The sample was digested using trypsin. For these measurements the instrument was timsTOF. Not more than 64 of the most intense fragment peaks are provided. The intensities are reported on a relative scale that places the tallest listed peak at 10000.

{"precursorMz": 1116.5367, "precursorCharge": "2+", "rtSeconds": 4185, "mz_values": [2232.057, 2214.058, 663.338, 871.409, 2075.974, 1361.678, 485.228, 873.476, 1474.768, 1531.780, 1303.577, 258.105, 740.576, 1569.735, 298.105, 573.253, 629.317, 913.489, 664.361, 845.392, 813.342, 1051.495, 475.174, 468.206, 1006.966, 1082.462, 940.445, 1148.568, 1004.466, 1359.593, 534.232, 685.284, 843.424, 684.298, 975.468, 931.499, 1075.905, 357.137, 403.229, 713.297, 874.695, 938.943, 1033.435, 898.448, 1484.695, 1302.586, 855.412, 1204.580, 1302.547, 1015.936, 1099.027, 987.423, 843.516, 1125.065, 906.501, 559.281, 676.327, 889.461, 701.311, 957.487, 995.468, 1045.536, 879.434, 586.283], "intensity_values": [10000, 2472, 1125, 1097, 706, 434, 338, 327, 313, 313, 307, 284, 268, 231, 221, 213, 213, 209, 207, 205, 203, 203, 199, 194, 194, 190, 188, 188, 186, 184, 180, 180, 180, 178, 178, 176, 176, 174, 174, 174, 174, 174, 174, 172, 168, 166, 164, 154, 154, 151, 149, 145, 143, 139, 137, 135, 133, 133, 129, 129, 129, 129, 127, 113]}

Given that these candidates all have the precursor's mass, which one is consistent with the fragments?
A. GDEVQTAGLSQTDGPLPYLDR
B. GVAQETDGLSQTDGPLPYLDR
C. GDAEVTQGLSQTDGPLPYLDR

B, namely GVAQETDGLSQTDGPLPYLDR. Matched b and y ions by option: 12 for A, 16 for B and 13 for C.

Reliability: 0.99
Annotation: 403.229 is y3+, 663.338 is y5+, 873.476 is y7+, 1045.536 is y9+, 1361.678 is y12+, 1474.768 is y13+, 1531.780 is y14+, 938.943 is y17++, 2075.974 is y19+, 485.228 is b5+, 586.283 is b6+, 701.311 is b7+, 871.409 is b9+, 1302.586 is b13+, 1359.593 is b14+, 1569.735 is b16+, 913.489 is y8-NH3+, 629.317 is y11-NH3++, 468.206 is b5-NH3+, 940.445 is b10-H2O+, 843.424 is a9+